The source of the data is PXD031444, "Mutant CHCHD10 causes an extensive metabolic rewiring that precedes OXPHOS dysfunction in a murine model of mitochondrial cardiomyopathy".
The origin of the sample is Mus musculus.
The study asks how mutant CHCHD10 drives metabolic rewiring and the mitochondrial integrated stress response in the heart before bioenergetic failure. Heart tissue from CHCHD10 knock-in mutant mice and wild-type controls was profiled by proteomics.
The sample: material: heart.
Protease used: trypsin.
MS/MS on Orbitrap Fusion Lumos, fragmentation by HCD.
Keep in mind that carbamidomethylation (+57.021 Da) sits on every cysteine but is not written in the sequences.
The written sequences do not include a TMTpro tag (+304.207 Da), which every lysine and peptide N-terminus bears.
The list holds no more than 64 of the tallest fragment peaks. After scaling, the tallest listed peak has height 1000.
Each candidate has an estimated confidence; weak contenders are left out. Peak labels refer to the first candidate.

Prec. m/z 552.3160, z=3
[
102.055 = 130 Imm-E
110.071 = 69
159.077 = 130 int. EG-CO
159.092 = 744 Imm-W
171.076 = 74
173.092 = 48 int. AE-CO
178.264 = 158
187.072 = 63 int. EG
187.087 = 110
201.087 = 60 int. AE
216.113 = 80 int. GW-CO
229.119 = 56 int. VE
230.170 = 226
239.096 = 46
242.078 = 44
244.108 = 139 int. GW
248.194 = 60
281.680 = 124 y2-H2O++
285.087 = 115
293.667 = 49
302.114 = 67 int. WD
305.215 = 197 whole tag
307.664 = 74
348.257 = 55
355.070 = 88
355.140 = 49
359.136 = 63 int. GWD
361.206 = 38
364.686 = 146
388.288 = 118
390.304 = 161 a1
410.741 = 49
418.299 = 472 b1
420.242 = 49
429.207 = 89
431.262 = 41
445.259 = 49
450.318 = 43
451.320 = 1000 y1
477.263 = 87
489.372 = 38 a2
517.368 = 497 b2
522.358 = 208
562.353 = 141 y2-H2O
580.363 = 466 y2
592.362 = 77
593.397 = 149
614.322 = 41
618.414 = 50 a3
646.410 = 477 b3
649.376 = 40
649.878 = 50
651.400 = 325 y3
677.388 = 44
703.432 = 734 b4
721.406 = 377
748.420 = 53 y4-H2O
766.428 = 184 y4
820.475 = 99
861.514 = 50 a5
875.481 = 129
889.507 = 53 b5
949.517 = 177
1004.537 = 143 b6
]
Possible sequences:
#1 IVEGWDAEK [confident, 99%]
Molecular formula: C63[13C]14H121N13[15N]4O22; Calculated mass: 1653.9223 Da; Mass error: +2.3 ppm; Intensity explained: 67%; Bonds covered: 8 of 8; From protein: Prothrombin (F2, P19221); Taxon: Mus musculus; Measured neutral mass: 1653.926 Da